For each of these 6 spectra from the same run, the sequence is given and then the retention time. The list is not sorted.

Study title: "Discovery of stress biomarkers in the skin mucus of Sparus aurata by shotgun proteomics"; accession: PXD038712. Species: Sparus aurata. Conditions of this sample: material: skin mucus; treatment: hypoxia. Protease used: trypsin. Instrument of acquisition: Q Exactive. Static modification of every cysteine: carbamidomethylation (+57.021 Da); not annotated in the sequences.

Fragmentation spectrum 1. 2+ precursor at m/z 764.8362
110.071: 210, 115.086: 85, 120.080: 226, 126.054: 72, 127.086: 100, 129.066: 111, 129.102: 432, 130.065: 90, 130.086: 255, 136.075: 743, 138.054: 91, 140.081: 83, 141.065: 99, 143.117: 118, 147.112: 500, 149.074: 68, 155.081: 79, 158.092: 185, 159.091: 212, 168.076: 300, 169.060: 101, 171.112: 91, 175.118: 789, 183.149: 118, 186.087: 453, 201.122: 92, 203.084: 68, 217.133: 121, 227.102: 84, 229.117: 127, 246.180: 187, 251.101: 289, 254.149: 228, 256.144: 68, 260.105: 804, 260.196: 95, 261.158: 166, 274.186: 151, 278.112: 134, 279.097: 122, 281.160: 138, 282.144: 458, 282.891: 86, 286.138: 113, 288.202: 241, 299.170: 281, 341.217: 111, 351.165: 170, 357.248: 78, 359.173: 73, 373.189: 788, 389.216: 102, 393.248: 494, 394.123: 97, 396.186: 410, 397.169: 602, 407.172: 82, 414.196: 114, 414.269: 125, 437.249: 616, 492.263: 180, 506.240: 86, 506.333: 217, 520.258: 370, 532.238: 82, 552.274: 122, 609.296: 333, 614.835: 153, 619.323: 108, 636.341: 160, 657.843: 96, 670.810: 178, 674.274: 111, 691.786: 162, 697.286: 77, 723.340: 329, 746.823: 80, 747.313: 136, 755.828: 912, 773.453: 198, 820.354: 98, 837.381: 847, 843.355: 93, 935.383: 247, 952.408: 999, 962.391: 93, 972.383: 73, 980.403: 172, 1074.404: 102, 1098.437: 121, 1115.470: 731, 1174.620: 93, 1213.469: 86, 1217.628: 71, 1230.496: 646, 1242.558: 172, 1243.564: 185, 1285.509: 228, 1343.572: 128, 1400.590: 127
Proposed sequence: QGLDYDNNGDYVR [99%]
Peaks accounted for: imm. Y at 136.075; internal GL-CO at 143.117; a2 at 158.092; b2-H2O at 168.076; b2-NH3 at 169.060; internal GL at 171.112; y1 at 175.118; b2 at 186.087; internal LD-CO at 201.122; internal LD at 229.117; internal DY-CO at 251.101; y2 at 274.186; internal DY at 279.097; b3-H2O at 281.160; b3-NH3 at 282.144; internal GLD at 286.138; b3 at 299.170; internal DYD at 394.123; b4-H2O at 396.186; b4-NH3 at 397.169; b4 at 414.196; y3 at 437.249; y4 at 552.274; y5 at 609.296; b6-H2O at 674.274; y6 at 723.340; prec-H2O++ at 755.828; y7-NH3 at 820.354; y7 at 837.381; y8-NH3 at 935.383; y8 at 952.408; b10-H2O at 1074.404; y9-NH3 at 1098.437; y9 at 1115.470; y10-NH3 at 1213.469; y10 at 1230.496; y11 at 1343.572; y12 at 1400.590
RT (min): 55.7

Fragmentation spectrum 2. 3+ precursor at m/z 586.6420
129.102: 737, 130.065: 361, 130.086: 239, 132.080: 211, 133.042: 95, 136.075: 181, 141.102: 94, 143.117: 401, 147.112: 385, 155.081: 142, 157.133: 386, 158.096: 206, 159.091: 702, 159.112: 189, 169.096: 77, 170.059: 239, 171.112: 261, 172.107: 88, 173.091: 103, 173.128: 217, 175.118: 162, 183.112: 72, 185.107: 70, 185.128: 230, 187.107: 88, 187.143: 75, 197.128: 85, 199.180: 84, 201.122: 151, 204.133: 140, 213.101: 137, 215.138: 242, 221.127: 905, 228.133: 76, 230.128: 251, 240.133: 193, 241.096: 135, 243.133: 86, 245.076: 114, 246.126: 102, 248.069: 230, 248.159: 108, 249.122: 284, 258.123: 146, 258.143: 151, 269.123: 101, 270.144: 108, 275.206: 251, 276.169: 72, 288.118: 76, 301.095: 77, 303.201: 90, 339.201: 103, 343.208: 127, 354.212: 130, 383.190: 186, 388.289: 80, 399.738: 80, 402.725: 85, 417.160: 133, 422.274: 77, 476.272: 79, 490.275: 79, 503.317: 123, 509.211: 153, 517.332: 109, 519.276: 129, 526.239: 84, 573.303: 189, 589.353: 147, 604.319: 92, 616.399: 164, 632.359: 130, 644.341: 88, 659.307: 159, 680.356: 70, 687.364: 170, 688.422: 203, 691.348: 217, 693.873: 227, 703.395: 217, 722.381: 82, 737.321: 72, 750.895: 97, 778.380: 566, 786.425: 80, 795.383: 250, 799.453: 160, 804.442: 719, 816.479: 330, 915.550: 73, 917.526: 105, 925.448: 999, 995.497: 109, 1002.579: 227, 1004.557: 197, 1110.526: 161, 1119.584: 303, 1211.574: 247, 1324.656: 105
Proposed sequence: WAGGPGLDSITADEIKK [99%]
Peaks accounted for: y1-H2O at 129.102; y1-NH3 at 130.086; y1 at 147.112; imm. W at 159.091; a2 at 230.128; b2 at 258.123; internal GGPG at 269.123; y2 at 275.206; internal TAD at 288.118; internal PGLD at 383.190; y3 at 388.289; y7++ at 402.725; internal TADE at 417.160; y4 at 517.332; b6 at 526.239; y5 at 632.359; y13++ at 693.873; y6 at 703.395; y14++ at 722.381; y15++ at 750.895; y7 at 804.442; y8 at 917.526; y9 at 1004.557; y10 at 1119.584
RT (min): 86.7

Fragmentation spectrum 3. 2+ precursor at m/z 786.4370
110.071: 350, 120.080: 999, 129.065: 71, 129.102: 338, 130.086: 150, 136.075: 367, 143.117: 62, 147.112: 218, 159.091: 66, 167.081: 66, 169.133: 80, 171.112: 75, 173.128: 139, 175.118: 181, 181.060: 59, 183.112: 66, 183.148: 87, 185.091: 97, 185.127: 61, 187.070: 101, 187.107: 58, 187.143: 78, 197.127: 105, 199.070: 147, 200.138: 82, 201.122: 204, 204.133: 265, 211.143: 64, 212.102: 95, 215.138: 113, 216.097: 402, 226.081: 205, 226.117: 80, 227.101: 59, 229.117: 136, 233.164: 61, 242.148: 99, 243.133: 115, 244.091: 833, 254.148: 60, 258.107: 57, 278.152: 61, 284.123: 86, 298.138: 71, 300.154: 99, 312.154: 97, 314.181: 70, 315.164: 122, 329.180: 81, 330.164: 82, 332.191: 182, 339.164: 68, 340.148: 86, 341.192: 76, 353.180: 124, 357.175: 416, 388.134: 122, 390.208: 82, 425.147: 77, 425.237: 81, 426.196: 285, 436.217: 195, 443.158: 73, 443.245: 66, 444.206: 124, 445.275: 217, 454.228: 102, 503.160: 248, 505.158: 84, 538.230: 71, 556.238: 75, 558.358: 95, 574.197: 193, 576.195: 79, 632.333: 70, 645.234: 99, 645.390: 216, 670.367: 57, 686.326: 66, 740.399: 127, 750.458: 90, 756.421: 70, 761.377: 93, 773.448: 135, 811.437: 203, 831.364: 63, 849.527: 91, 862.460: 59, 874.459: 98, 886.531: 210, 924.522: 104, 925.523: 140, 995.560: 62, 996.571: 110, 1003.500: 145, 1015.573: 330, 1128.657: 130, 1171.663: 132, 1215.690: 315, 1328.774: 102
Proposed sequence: NELSIELQSLLQGK [99%]
Peaks accounted for: y1-H2O at 129.102; y1-NH3 at 130.086; y1 at 147.112; y2-NH3 at 187.107; y2 at 204.133; a2 at 216.097; b2-H2O at 226.081; b2 at 244.091; internal ELS-H2O at 312.154; y3-H2O at 314.181; y3-NH3 at 315.164; a3 at 329.180; internal ELS at 330.164; y3 at 332.191; b3-H2O at 339.164; b3-NH3 at 340.148; b3 at 357.175; b4-H2O at 426.196; internal ELSI at 443.245; b4 at 444.206; y4 at 445.275; y5 at 558.358; y6 at 645.390; b6 at 686.326; y7-NH3 at 756.421; y7 at 773.448; y8 at 886.531; y9 at 1015.573; y10 at 1128.657; y11 at 1215.690; y12 at 1328.774
RT (min): 144.1

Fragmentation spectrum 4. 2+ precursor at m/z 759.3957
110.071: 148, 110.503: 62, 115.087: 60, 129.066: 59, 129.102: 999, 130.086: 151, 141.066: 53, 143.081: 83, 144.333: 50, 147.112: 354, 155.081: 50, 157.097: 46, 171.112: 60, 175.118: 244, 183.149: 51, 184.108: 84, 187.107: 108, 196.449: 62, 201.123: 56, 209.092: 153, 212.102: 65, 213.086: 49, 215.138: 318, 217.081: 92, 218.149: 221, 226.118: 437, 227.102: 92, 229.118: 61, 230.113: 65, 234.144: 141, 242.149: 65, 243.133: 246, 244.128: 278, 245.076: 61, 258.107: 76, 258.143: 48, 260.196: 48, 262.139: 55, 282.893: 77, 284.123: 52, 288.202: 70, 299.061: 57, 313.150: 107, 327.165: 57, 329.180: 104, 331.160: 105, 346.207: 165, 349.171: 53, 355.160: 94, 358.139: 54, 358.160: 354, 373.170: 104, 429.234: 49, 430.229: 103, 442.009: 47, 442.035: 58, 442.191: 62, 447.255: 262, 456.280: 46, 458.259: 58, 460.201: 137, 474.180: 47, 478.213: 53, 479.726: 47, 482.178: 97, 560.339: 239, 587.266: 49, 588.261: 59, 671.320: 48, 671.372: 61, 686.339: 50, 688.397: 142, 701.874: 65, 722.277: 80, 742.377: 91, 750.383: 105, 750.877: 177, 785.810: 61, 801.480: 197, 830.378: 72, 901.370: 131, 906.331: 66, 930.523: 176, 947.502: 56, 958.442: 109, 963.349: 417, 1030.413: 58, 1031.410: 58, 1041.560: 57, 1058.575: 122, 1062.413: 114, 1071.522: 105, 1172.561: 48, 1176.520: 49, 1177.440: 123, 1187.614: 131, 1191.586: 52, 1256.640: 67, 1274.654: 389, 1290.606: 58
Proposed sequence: DKSEQELQLTQAK [99%]
Peaks accounted for: y1-H2O at 129.102; y1-NH3 at 130.086; y1 at 147.112; y2-NH3 at 201.123; internal TQ-H2O at 212.102; internal LT at 215.138; internal SE at 217.081; y2 at 218.149; b2-H2O at 226.118; b2-NH3 at 227.102; internal TQ at 230.113; internal LQ at 242.149; internal EL at 243.133; b2 at 244.128; internal EQ at 258.107; b3-H2O at 313.150; y3-NH3 at 329.180; b3 at 331.160; y3 at 346.207; y4-NH3 at 430.229; b4-H2O at 442.191; y4 at 447.255; internal LQLT at 456.280; b4 at 460.201; internal SEQE at 474.180; b8++ at 479.726; y5 at 560.339; b5 at 588.261; y6-NH3 at 671.372; b12++ at 686.339; y6 at 688.397; y12++ at 701.874; prec-H2O++ at 750.383; prec-NH3++ at 750.877; y7 at 801.480; b7 at 830.378; y8 at 930.523; b8 at 958.442; y9-NH3 at 1041.560; y9 at 1058.575; b9 at 1071.522; y10 at 1187.614; y11-H2O at 1256.640; y11 at 1274.654
RT (min): 32.3

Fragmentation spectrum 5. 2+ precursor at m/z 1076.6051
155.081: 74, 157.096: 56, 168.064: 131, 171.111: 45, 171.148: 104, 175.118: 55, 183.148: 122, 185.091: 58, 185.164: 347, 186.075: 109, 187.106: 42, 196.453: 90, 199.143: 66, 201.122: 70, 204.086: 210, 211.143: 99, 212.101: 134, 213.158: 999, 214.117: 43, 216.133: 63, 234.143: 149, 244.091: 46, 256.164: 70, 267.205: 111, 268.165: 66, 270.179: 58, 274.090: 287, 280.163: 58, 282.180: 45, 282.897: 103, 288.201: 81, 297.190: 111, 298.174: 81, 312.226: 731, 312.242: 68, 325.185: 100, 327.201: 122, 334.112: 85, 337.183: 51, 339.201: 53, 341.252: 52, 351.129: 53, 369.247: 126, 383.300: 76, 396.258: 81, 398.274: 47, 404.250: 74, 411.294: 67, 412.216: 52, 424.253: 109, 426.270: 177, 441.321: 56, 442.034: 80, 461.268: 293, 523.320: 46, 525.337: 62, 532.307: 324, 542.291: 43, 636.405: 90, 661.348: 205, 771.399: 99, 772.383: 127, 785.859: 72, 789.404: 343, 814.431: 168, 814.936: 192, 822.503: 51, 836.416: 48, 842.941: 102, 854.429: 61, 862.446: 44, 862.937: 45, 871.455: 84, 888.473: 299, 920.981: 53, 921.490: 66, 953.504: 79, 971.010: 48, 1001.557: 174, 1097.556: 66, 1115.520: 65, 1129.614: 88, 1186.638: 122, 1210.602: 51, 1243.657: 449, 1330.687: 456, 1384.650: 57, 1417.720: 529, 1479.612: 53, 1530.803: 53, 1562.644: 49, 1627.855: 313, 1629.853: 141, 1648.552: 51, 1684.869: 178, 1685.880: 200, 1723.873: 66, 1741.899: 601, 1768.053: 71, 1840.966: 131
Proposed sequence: VLVVGGPLSSGGQLVQEAGGLSK [99%]
Peaks accounted for: internal GP at 155.081; internal VG at 157.096; internal GL at 171.111; internal VV-CO at 171.148; internal PL-CO at 183.148; a2 at 185.164; internal VV at 199.143; internal LS at 201.122; internal PL at 211.143; internal GGP at 212.101; b2 at 213.158; internal VGG at 214.117; y2-H2O at 216.133; y2 at 234.143; internal VVG at 256.164; internal GPL at 268.165; internal PLS-H2O at 280.163; internal PLS at 298.174; b3 at 312.226; internal GGPL at 325.185; internal LVVG at 369.247; a4 at 383.300; y4 at 404.250; b4 at 411.294; y5 at 461.268; b6 at 525.337; y6 at 532.307; y7 at 661.348; y8-H2O at 771.399; y8-NH3 at 772.383; y8 at 789.404; y17++ at 814.431; y17++ isotope at 814.936; b9 at 822.503; y18++ at 842.941; y19-H2O++ at 862.446; y19-NH3++ at 862.937; y19++ at 871.455; y9 at 888.473; y20++ at 920.981; y20++ isotope at 921.490; y10 at 1001.557; y11 at 1129.614; y12 at 1186.638; y13 at 1243.657; y14 at 1330.687; y15 at 1417.720; y16 at 1530.803; y17 at 1627.855; y18 at 1684.869; y18 isotope at 1685.880; y19-H2O at 1723.873; y19 at 1741.899; y20 at 1840.966
RT (min): 127.9

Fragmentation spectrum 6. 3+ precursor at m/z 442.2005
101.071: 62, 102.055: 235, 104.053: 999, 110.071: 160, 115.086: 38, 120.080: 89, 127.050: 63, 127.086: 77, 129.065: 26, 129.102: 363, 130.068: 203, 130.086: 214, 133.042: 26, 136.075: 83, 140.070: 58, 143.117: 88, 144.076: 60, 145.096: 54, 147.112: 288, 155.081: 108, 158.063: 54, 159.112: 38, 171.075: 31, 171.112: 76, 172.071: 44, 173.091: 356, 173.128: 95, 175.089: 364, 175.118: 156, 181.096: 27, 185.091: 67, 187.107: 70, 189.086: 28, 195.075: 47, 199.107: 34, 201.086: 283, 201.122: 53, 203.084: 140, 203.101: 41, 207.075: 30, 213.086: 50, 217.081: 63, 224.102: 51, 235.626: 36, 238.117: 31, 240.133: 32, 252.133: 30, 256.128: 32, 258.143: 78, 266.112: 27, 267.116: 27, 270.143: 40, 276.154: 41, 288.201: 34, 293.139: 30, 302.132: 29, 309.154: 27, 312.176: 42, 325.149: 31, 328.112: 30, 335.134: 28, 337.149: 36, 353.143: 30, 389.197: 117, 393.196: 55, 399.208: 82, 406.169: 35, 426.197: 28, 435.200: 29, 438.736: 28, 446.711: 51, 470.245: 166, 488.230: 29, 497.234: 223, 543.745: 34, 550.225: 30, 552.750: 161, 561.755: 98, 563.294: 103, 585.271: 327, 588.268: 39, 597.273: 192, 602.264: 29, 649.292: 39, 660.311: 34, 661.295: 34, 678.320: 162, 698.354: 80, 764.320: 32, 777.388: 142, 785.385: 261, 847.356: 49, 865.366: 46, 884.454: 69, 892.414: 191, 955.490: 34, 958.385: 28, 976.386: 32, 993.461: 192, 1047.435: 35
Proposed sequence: MAETDVDRMEK [99%]
Peaks accounted for: imm. E at 102.055; imm. M at 104.053; y1-H2O at 129.102; y2-NH3++ at 130.068; y1-NH3 at 130.086; y1 at 147.112; internal AE-CO at 173.091; a2 at 175.089; internal TD-CO at 189.086; internal AE at 201.086; b2 at 203.084; internal TD at 217.081; y2-H2O at 258.143; y2 at 276.154; internal AET at 302.132; y6++ at 389.197; y7++ at 446.711; y8-H2O++ at 488.230; y8++ at 497.234; y9-H2O++ at 552.750; y9++ at 561.755; y4 at 563.294; y10-H2O++ at 588.268; y10++ at 597.273; y5-H2O at 660.311; y5-NH3 at 661.295; y5 at 678.320; y6 at 777.388; y7 at 892.414; y8 at 993.461
RT (min): 25.7